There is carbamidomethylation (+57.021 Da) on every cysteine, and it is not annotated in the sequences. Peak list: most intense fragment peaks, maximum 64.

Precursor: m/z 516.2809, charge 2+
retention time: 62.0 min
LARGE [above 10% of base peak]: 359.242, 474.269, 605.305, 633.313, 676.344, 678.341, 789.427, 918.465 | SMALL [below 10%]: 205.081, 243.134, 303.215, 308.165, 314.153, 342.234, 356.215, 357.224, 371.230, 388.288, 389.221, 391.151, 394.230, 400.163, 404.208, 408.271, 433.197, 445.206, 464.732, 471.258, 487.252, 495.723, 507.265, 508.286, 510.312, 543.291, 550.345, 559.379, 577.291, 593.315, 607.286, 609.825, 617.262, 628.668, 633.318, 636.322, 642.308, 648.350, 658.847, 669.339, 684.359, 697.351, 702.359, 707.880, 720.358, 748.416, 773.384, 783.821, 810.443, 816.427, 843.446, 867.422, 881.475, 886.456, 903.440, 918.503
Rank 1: LEIAMDALR
Posterior probability: 99%
Modifications: none
Molecular formula: C44H78N12O14S
Monoisotopic mass: 1030.5481 Da
Precursor mass error: -0.8 ppm
Bonds covered: 6 of 8
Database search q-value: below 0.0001
Protein's organism: Flavobacterium johnsoniae
Precursor neutral mass: 1030.547 Da
Matched peaks: b2 at 243.134, b3 at 356.215, y3 at 359.242, y4 at 474.269, y5 at 605.305, y6 at 676.344, y7 at 789.427, y8 at 918.465

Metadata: Organism of origin: Flavobacterium johnsoniae. The digest was prepared with trypsin. MS instrument: timsTOF Pro.